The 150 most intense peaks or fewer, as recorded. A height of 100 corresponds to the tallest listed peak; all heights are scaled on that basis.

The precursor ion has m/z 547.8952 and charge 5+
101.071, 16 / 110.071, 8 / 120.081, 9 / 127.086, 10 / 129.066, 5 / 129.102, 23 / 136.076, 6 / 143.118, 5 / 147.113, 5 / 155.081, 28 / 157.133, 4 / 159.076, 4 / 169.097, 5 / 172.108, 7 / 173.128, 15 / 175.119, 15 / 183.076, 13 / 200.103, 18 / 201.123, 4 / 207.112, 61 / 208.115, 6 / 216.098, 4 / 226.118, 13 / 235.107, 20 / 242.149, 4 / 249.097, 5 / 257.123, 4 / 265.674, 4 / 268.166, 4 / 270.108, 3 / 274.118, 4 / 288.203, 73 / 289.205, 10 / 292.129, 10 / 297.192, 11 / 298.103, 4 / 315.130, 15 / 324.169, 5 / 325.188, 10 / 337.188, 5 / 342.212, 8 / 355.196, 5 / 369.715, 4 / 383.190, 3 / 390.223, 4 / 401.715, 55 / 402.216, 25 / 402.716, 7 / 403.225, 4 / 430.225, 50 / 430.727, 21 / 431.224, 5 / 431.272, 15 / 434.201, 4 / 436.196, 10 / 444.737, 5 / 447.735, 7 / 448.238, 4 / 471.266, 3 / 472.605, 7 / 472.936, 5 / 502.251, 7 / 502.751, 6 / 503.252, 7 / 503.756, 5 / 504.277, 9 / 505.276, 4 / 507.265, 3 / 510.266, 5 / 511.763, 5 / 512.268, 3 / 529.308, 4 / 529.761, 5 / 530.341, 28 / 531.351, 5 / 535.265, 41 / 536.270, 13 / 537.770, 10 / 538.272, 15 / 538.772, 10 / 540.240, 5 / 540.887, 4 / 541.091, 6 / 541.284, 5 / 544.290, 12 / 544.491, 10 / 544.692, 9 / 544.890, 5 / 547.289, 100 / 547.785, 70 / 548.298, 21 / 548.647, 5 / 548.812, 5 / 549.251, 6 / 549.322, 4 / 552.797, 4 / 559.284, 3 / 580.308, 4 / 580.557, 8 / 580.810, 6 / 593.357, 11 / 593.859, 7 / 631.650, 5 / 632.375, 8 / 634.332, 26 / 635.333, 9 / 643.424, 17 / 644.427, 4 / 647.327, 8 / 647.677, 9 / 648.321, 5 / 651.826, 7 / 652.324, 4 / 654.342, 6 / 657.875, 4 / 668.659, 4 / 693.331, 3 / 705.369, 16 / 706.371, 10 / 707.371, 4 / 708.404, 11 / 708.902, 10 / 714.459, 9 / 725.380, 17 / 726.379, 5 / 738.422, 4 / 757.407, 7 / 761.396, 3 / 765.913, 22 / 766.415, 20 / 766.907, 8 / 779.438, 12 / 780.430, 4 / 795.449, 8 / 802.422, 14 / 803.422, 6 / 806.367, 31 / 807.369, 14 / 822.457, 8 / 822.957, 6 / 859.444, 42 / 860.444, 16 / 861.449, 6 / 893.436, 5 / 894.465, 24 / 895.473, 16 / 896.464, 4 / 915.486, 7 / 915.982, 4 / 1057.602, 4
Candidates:
* QASIQHIQN(+0.98)AIDTEKSQQALVQKR (prob. 95%)
Modifications: deamidation on N9
Formula: C115H195N37O40
Protein: ATP synthase peripheral stalk subunit b, mitochondrial (ATP5PB, P24539)
Residues: 140-163
Protein's organism: Homo sapiens
Precursor neutral mass: 2734.440 Da
Peaks accounted for: 530.34 (y4) | 765.91 (y13(2+)) | 766.42 (y13(2+) iso1) | 200.10 (b2) | 643.42 (y5) | 101.07 (a1) | 315.13 (int(QN(+0.98)A)) | 175.12 (y1) | 431.27 (y3) | 183.08 (b2-NH3) | 544.29 (p-H2O(5+)) | 708.40 (y12(2+)) | 593.36 (y10(2+)) | 708.90 (y12(2+) iso1) | 537.77 (b10-H2O(2+)) | 544.49 (p-NH3(5+)) | 714.46 (y6) | 544.69 (p-NH3(5+) iso1) | 110.07 (imm. H) | 647.33 (b6-H2O) | 822.46 (y14(2+)) | 502.25 (b9-H2O(2+)) | 172.11 (a2) | 757.41 (y13-NH3(2+)) | 503.25 (b9-H2O(2+) iso2) | 593.86 (y10(2+) iso1) | 915.49 (y16(2+)) | 651.83 (b12-H2O(2+)) | 472.61 (y12(3+)) | 822.96 (y14(2+) iso1) | 502.75 (b9-H2O(2+) iso1) | 510.27 (b5-H2O) | 472.94 (y12(3+) iso1) | 324.17 (b6-H2O(2+)) | 444.74 (b8-H2O(2+)) | 503.76 (b9-H2O(2+) iso3) | 544.89 (p-NH3(5+) iso2) | 1057.60 (y9) | 265.67 (y4(2+)) | 529.31 (y9(2+)) | 644.43 (y5 iso1) | 915.98 (y16(2+) iso1) | 652.32 (b12-H2O(2+) iso1) | 657.88 (y11(2+)) | 383.19 (b4-NH3) | 761.40 (b7-NH3) | 507.27 (int(QHIQ)) | 270.11 (b3-NH3)
Further peaks fit a co-eluting peptide: SFGPAVVM(+15.99)NR [z=2] - 235.11 (b2) | 292.13 (b3) | 436.20 (y3) | 535.27 (y4) | 559.28 (b6) | 634.33 (y5) | 705.37 (y6) | 802.42 (y7) | 859.44 (y8)

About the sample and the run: Species sampled: Homo sapiens. Sample conditions: material: ejaculated spermatozoa. Digestion of the proteins employed trypsin. Which fragmentation method? HCD.